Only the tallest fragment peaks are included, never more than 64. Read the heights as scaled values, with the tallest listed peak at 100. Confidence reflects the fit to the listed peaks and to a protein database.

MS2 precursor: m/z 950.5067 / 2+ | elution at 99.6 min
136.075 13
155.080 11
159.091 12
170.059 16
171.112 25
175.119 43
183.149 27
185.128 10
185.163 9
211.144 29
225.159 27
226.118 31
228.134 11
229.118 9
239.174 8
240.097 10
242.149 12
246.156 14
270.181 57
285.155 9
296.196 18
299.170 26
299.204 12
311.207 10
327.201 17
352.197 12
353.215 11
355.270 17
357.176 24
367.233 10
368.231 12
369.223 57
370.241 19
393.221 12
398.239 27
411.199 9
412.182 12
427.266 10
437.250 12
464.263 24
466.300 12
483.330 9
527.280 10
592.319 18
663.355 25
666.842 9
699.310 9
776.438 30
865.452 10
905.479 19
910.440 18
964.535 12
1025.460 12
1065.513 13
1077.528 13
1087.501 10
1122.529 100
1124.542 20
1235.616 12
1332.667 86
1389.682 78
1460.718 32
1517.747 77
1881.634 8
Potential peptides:
- LGVIGAGPIGC(+57.02)ELAQAFAR (confidence 99%)
Formula: C84H138N24O24S
Theoretical neutral mass: 1899.0037 Da
Intensity explained: 62%
Backbone bonds with an ion: 17 of 18
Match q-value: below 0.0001
Protein: Putative Mercuric reductase (NITMOv2_1011, A0A0K2G917)
Order not shown by the fragments: L1-G2
Peak annotations:
* 155.080 = GP internal
* 171.112 = b2+
* 175.119 = y1+
* 183.149 = PI-CO internal
* 185.128 = LA internal
* 211.144 = PI internal
* 226.118 = AGP internal
* 242.149 = IGA internal
* 246.156 = y2+
* 270.181 = b3+
* 299.170 = IGAG internal
* 327.201 = GVIG internal
* 393.221 = y3+
* 464.263 = y4+
* 592.319 = y5+
* 663.355 = y6+
* 666.842 = y12++
* 776.438 = y7+
* 865.452 = y17++
* 905.479 = y8+
* 1065.513 = y9+
* 1122.529 = y10+
* 1235.616 = y11+
* 1332.667 = y12+
* 1389.682 = y13+
* 1460.718 = y14+
* 1517.747 = y15+

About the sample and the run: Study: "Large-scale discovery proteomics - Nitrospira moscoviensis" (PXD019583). The sample was sourced from Nitrospira moscoviensis. Conditions of this sample: run type: fraction series; strain: M-1; genome: NZ_CP011801.1; material: cells; medium: NOB mineral salts medium with nitrite; setting: membrane bioreactor, steady state; extract: soluble protein fraction, high pH reversed-phase fractionated; fraction: high pH fraction 8. enzyme=trypsin. Instrument = Q Exactive.